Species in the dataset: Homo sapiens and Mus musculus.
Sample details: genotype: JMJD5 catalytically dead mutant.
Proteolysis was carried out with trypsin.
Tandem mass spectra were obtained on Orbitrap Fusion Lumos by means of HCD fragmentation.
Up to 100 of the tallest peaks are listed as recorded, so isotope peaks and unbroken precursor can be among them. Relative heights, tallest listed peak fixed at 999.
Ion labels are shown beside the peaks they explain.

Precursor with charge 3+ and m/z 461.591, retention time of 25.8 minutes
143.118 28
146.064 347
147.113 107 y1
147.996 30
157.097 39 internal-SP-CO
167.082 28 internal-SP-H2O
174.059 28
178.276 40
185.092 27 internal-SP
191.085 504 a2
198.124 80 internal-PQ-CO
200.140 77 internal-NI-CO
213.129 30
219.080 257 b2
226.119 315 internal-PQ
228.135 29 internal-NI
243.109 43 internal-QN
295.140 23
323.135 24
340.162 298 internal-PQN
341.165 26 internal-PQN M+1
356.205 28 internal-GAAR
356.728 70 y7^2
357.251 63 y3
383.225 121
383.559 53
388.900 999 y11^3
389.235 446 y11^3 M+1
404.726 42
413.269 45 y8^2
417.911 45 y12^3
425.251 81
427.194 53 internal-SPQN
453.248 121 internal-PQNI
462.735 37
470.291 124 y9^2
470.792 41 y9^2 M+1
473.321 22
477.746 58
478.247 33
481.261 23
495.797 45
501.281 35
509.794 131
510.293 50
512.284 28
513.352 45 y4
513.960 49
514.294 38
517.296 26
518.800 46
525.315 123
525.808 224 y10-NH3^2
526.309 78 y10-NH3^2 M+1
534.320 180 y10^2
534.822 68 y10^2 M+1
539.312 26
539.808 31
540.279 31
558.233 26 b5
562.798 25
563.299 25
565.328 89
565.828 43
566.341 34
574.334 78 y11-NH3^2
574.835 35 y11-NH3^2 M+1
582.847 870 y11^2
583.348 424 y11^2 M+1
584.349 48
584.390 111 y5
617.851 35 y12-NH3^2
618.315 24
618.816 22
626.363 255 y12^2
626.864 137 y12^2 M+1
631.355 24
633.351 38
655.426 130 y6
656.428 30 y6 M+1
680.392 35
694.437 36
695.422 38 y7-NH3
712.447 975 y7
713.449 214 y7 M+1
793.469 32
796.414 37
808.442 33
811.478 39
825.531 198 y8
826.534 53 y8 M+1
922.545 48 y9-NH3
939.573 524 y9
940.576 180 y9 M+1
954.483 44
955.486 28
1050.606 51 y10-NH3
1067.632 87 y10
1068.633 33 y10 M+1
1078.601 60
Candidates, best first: {"MSPQNIGAARPIK": "very high, 99%"}
Theoretical neutral mass: 1381.7500 Da
Explained intensity: 79%
Backbone bonds with an ion: 11 of 12
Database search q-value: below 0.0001